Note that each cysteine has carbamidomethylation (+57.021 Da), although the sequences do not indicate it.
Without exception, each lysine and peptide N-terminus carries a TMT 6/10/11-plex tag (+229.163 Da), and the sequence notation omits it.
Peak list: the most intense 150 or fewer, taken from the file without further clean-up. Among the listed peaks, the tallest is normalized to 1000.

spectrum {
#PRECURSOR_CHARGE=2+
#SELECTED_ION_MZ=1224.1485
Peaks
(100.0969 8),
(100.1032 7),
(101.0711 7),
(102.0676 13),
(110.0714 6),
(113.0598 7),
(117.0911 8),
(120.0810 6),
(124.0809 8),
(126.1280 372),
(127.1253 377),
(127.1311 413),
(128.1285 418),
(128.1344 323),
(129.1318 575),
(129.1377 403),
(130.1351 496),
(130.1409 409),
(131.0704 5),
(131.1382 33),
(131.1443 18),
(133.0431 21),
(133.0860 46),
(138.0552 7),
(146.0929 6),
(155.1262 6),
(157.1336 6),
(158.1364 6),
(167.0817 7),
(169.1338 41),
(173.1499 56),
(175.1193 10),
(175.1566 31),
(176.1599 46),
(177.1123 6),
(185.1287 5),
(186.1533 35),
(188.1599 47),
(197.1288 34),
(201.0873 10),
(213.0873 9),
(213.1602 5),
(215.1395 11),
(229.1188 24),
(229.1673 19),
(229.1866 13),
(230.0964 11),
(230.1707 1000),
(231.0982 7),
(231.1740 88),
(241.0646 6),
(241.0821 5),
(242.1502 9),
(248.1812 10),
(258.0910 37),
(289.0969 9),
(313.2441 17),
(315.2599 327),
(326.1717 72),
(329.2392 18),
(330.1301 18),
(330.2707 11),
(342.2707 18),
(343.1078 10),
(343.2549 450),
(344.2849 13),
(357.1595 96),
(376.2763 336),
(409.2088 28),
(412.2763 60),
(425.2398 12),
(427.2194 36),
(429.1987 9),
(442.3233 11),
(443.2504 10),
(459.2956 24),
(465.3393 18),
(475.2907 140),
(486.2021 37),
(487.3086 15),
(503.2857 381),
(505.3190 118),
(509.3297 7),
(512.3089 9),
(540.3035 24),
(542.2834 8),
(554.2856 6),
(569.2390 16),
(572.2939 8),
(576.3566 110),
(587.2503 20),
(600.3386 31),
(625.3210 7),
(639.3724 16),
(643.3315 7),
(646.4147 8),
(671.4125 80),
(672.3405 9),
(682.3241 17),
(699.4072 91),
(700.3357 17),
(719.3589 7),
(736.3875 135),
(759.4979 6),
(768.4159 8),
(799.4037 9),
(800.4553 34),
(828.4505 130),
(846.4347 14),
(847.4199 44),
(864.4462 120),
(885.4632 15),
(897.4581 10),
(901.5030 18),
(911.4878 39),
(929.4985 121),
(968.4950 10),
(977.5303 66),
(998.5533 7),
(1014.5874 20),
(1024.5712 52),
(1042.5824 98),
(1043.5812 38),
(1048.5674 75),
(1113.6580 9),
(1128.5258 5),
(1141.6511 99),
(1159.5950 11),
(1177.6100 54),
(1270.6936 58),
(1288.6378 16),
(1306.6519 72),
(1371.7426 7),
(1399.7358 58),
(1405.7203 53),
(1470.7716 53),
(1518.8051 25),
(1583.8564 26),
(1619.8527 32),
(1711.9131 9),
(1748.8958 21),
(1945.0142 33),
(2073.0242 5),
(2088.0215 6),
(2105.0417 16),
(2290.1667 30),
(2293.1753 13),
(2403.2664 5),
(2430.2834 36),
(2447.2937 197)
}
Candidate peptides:
* ICPVETLVEEAIQCAEK (prob. 99%)
Formula: C100[13C]8H181N23[15N]2O34S2
Calculated mass: 2446.2853 Da
Mass error: -1.2 ppm
Intensity explained: 91%
Protein: Enoyl-CoA hydratase, mitochondrial (ECHS1, P30084)
Position in protein: 212-228
Taxon: Homo sapiens
Order not shown by the fragments: none
Peak labels: Imm-Q 101.0711, reporter ion 126.1280, reporter ion 127.1253, reporter ion 127.1311, reporter ion 128.1285, reporter ion 128.1344, reporter ion 129.1318, reporter ion 129.1377, reporter ion 130.1351, reporter ion 130.1409, reporter ion 131.1382, reporter ion 131.1443, Imm-C(cam) 133.0431, internal AI-CO 157.1336, internal PV-CO 169.1338, internal AI 185.1287, internal PV 197.1288, internal EA 201.0873, internal ET-H2O 213.0873, internal LV 213.1602, internal TL 215.1395, internal VE 229.1188, internal CP-CO 230.0964, intact tag 230.1707, internal ET 231.0982, intact tag+i 231.1740, internal IQ 242.1502, internal CP 258.0910, internal QC 289.0969, a1 315.2599, internal PVE 326.1717, internal EEA 330.1301, b1 343.2549, internal CPV 357.1595, y1 376.2763, internal PVET 427.2194, internal VEEA 429.1987, internal VETL 443.2504, a2 475.2907, internal CPVE 486.2021, y2-H2O 487.3086, b2 503.2857, y2 505.3190, internal PVETL 540.3035, y3 576.3566, b3 600.3386, internal PVETLV 639.3724, a4 671.4125, b4 699.4072, y4-NH3 719.3589, y4 736.3875, a5 800.4553, b5 828.4505, y5-H2O 846.4347, y5-NH3 847.4199, y5 864.4462, a6 901.5030, b6-H2O 911.4878, b6 929.4985, y6 977.5303, a7 1014.5874, b7-H2O 1024.5712, b7 1042.5824, b7+i 1043.5812, y7 1048.5674, a8 1113.6580, b8 1141.6511, y8-H2O 1159.5950, y8 1177.6100, b9 1270.6936, y9-H2O 1288.6378, y9 1306.6519, a10 1371.7426, b10 1399.7358, y10 1405.7203, b11 1470.7716, y11 1518.8051, b12 1583.8564, y12 1619.8527, b13 1711.9131, y13 1748.8958, y15 1945.0142, y16-NH3 2088.0215, y16 2105.0417, prec 2447.2937

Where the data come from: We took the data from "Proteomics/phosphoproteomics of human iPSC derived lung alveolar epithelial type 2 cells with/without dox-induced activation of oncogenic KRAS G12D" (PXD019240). Material from Homo sapiens was analysed. Sample details: strain: iPSC line with NKX2-1 GFP and SFTPC tdTomato reporters; material: iPSC-derived alveolar epithelial type 2 cells; genotype: doxycycline-inducible KRAS G12D in AAVS1; extract: whole proteome; tmt mix: doxycycline vs vehicle. Digestion of the proteins employed trypsin. MS instrument: Q Exactive HF-X. Peaks come from MaxQuant's processed lists, in which most multiply charged fragments are given as 1+.